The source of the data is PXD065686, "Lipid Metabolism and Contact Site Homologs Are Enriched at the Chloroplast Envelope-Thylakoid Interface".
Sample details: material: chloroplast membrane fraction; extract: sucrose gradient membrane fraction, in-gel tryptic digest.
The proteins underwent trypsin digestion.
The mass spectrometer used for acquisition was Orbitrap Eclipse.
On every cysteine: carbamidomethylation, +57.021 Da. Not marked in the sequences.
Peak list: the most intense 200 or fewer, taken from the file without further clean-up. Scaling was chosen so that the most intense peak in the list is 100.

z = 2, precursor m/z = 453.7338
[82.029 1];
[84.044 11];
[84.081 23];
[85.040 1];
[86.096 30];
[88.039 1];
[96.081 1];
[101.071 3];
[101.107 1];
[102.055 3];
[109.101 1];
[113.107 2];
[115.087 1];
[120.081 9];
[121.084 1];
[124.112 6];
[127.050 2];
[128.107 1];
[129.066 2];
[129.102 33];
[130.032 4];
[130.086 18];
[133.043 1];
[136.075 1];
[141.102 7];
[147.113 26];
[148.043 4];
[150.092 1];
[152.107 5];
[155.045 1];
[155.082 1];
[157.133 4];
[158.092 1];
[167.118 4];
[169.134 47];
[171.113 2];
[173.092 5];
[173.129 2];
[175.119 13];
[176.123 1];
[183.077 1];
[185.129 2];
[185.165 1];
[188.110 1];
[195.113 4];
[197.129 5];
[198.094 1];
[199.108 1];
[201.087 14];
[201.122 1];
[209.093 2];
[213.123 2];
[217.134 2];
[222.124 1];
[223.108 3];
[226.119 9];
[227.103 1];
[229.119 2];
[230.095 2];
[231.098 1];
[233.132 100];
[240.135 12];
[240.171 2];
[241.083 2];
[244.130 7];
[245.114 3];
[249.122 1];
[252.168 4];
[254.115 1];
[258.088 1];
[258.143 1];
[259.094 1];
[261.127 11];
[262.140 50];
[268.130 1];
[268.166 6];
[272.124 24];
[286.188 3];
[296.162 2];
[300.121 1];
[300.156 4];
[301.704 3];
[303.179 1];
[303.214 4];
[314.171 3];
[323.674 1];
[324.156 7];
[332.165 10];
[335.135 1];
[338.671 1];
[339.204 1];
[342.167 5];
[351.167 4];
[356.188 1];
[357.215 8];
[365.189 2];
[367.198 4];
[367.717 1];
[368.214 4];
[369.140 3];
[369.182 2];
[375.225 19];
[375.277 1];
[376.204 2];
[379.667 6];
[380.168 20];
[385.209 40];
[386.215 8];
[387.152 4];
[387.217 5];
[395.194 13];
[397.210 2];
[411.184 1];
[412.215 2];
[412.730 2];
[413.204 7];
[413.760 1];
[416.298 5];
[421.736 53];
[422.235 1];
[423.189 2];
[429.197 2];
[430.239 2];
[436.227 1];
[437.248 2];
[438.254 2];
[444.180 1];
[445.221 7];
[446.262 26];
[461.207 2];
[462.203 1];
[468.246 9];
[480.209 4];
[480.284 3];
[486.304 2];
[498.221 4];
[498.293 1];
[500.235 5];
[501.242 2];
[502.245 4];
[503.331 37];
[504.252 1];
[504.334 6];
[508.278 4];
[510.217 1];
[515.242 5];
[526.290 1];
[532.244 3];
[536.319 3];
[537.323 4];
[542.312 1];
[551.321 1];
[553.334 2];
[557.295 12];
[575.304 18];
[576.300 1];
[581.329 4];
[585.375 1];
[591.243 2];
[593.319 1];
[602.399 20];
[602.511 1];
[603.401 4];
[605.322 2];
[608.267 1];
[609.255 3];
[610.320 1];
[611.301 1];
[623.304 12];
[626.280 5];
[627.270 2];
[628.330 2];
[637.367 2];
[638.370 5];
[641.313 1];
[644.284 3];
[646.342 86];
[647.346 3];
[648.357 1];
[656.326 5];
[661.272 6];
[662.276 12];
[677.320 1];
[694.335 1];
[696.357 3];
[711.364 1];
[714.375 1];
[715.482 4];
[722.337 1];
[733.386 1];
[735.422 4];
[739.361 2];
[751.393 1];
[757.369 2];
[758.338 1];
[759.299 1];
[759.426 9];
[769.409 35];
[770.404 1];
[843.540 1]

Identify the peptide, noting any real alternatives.
M(+15.99)IAEAIDK
Estimated confidence: high
Runners-up: none in contention

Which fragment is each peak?
- a2, 233.132
- y6, 646.342
- p-CH4SO^2, 421.736
- y2, 262.140
- internal IAEA, 385.209
- y1-H2O, 129.102
- L/I immonium, 86.096
- y1, 147.113
- y4, 446.262
- internal AEA, 272.124
- K-NH3 immonium, 84.081
- y3, 375.225
- y5, 575.304
- y1-NH3, 130.086
- y5-H2O, 557.295
- b2, 261.127
- E-H2O immonium, 84.044
- b3, 332.165
- y7, 759.426
- b5-CH4SO, 468.246
- y3-H2O, 357.215
- internal IAEA 13C, 386.215
- y2-H2O, 244.130
- p-NH3^2, 445.221
- b3-CH4SO, 268.166
- b2-CH4SO, 197.129
- b6-CH4SO, 581.329
- internal AID, 300.156
- E immonium, 102.055
- y2-NH3, 245.114
- b5, 532.244
- internal IAE, 314.171
- y6 13C, 647.346
- b7-CH4SO, 696.357
- internal EAID, 429.197
- b4, 461.207
- y6-H2O, 628.330
- b4-CH4SO, 397.210
- internal IAE-H2O, 296.162
- D immonium, 88.039
- a5, 504.252
- p-CH4SO^2 13C, 422.235
- y6^2, 323.674
- internal AEA-H2O, 254.115
- K immonium, 101.107

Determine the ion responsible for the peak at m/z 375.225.
Ion y3 is the peak at m/z 375.225: the last 3 residues (IDK), charge 1+.

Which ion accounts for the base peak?
m/z 233.132 is assigned as a2, that is, the first 2 residues (MI), charge 1+, minus CO.

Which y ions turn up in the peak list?
y1, y2, y3, y4, y5, y6 and y7.

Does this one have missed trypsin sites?
There are none.